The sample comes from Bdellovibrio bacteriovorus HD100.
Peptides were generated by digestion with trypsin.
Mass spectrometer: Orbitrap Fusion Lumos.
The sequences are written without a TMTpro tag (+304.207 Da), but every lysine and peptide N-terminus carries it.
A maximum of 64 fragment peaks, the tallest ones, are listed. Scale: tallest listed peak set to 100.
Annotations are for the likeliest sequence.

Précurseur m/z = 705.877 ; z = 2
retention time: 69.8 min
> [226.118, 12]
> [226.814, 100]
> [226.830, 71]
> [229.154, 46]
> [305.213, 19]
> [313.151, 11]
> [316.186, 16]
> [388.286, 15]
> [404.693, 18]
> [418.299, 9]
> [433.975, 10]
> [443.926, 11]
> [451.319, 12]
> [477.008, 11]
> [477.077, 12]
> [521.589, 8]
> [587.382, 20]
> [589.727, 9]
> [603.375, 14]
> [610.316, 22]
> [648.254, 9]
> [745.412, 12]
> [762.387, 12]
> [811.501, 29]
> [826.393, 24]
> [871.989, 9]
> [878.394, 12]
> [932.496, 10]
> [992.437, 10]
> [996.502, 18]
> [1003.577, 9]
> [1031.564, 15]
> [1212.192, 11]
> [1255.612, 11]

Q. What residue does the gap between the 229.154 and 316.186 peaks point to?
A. The interval measures 87.032 and matches serine (S), residue mass 87.032.

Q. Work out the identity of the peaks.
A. 229.154 [y2 +PL], 316.186 [y3 +S], 610.316 [b3 +TGM(ox)], 826.393 [b5 +TD], 996.502 [b7 +LG], 932.496 [b7-CH4SO], 1031.564 [b8-CH4SO], 305.213 [intact tag]

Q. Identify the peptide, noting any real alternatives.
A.
  TGM(ox)TDLGVSPL 99%

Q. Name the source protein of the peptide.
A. Biopolymer transporter ExbD (Bd2376, Q6MKL2), residues 141 to 151.